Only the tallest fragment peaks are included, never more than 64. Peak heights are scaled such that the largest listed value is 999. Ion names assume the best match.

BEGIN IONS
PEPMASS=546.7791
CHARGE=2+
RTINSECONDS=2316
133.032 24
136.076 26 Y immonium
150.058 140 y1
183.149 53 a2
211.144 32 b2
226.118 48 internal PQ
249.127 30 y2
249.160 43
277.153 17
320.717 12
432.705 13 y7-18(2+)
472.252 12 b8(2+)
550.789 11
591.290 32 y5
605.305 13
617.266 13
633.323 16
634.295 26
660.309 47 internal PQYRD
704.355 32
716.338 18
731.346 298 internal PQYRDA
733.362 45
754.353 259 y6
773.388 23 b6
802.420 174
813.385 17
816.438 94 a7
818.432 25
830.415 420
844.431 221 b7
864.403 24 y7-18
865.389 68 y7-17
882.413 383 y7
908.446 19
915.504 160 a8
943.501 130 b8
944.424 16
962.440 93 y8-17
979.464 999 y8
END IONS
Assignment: LPQYRDAVM
Est. probability: 99%
Modifications: none
Formula: C48H77N13O14S
Bonds covered: 7 of 8
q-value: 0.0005
Order not fixed by the main ion series: R5-D6

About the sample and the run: Organism: Homo sapiens. Sample conditions: strain: C1R.B*07:02; material: B-lymphoblastoid cells; genotype: transfected with HLA-B*07:02; treatment: uninfected; extract: HLA class I peptides immunopurified with W6/32 antibody; fraction: pool 5. These peptides were analyzed without prior protease digestion. Acquisition instrument: Q Exactive.